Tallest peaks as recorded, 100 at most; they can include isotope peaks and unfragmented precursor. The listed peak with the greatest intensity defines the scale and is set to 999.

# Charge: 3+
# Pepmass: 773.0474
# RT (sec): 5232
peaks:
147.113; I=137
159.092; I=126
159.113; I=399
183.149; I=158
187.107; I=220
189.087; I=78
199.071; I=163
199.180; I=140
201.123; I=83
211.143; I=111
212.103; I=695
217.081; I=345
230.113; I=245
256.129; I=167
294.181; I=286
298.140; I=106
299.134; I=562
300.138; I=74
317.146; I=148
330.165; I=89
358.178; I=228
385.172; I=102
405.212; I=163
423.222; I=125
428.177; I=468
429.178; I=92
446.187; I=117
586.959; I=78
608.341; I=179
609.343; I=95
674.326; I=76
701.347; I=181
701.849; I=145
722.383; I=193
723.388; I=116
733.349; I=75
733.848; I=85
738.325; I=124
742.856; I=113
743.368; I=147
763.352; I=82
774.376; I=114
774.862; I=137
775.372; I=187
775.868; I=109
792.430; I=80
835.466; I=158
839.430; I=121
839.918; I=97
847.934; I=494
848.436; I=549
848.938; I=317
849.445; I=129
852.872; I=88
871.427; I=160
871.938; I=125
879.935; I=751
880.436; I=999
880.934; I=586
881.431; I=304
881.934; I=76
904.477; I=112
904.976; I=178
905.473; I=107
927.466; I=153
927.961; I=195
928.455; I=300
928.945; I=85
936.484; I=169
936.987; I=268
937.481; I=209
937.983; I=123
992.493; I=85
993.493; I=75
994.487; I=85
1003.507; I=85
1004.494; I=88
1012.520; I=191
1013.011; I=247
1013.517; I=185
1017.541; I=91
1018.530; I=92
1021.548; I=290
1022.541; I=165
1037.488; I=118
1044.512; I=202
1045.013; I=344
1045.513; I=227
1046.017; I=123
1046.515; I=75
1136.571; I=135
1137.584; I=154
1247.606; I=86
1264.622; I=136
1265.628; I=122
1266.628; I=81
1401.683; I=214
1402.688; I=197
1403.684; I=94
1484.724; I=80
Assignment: (carb)-SVSELPIM(ox)HQDWLNGKEFK - 90%
Modified residues: carbamylation on the N-terminus and oxidation on M8
Elemental formula: C103H157N27O32S
Error: -0.2 ppm
Matched intensity: 81%
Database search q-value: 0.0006
Residues the ladder does not order: S1-V2, P6-I7, G15-K16
Assigned peaks: 147.113 y1, 159.092 imm W, 159.113 VS-CO internal, 183.149 LP-CO internal, 187.107 VS internal, 189.087 SE-CO internal, 199.071 SE-H2O internal, 211.143 LP internal, 212.103 b2-H2O, 217.081 SE internal, 230.113 b2, 294.181 y2, 299.134 b3-H2O, 300.138 b3-H2O 13C, 317.146 b3, 330.165 SEL internal, 358.178 PIM(ox) internal, 405.212 y3-H2O, 423.222 y3, 428.177 b4-H2O, 429.178 b4-H2O 13C, 446.187 b4, 608.341 y5, 609.343 y5 13C, 701.347 y11++, 701.849 y11++ 13C, 722.383 y6, 723.388 y6 13C, 738.325 PIM(ox)HQD internal, 774.862 y12++, 835.466 y7, 847.934 y14-CH4SO++, 848.436 y14-CH4SO++ 13C, 848.938 y14-CH4SO++ 13C2, 849.445 y14-CH4SO++ 13C3, 871.427 y14-NH3++, 879.935 y14++, 880.436 y14++ 13C, 880.934 y14++ 13C2, 881.431 y14++ 13C3, 904.477 y15-CH4SO++, 904.976 y15-CH4SO++ 13C, 905.473 y15-CH4SO++ 13C2, 927.466 y15-H2O++, 927.961 y15-NH3++, 928.455 y15-NH3++ 13C, 936.484 y15++, 936.987 y15++ 13C, 937.481 y15++ 13C2, 937.983 y15++ 13C3, 992.493 y16-NH3++, 1012.520 y17-CH4SO++, 1021.548 y8, 1044.512 y17++, 1045.013 y17++ 13C, 1045.513 y17++ 13C2, 1046.017 y17++ 13C3, 1136.571 y9, 1137.584 y9 13C, 1247.606 y10-NH3, 1264.622 y10, 1265.628 y10 13C, 1266.628 y10 13C2, 1401.683 y11, 1402.688 y11 13C, 1403.684 y11 13C2, 1484.724 y12-CH4SO

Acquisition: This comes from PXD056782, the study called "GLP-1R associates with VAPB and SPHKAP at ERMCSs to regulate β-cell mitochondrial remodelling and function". Sample species: Rattus norvegicus. The enzyme used for digestion was trypsin. Recorded with HCD fragmentation (instrument: Q Exactive).